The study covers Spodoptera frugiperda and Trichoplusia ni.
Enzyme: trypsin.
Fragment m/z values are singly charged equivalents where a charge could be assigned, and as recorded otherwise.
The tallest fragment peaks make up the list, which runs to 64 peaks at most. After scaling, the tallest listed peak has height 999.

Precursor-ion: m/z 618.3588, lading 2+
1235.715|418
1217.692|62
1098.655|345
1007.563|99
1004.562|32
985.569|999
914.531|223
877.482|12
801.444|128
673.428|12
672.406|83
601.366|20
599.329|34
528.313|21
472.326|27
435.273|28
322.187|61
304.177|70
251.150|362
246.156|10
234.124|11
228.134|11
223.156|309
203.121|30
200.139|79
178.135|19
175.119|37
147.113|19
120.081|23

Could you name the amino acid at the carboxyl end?
Arginine, R.

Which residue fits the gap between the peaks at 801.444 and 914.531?
gap=113.087; residue=leucine or isoleucine (L/I); residue mass=113.084

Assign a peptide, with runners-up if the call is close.
HLALEAELLAR, probability 99%

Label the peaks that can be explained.
175.119 y1, 223.156 a2, 246.156 y2, 251.150 b2, 304.177 b3-18, 322.187 b3, 435.273 b4, 472.326 y4, 601.366 y5, 672.406 y6, 801.444 y7, 877.482 b8, 914.531 y8, 985.569 y9, 1098.655 y10, 1235.715 parent